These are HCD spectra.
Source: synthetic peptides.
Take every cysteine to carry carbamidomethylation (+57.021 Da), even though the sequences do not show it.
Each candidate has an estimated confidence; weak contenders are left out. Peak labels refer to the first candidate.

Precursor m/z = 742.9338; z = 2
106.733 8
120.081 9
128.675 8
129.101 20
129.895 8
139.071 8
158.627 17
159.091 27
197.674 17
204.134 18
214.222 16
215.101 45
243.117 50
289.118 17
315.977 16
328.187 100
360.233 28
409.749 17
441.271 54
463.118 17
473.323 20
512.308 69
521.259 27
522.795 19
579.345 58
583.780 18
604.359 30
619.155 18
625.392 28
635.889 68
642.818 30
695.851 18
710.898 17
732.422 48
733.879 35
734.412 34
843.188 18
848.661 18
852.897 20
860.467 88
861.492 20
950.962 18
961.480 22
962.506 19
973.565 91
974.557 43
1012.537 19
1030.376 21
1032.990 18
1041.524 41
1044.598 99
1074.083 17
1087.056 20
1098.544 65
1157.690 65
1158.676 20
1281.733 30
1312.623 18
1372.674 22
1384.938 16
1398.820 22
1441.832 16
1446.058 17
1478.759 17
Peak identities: 129.10 is y1-H2O, 204.13 is y2, 215.10 is b2, 328.19 is b3, 360.23 is y3, 441.27 is b4, 473.32 is y4, 512.31 is b5, 522.80 is y9++, 579.35 is y10++, 604.36 is y5, 625.39 is b6, 635.89 is y11++, 732.42 is y6, 734.41 is prec-NH3++, 860.47 is y7, 973.57 is y8, 1012.54 is b9, 1044.60 is y9, 1157.69 is y10, 1281.73 is b11
Putative peptide: DVILAIQQMIRGK
Estimated probability: 0.99
Alternatives: none
Chemical formula: C65H117N19O18S
Monoisotopic mass: 1483.8545 Da
Precursor mass error: -1.0 ppm
Observed mass: 1483.853 Da
Order taken from the database: D1-V2, G12-K13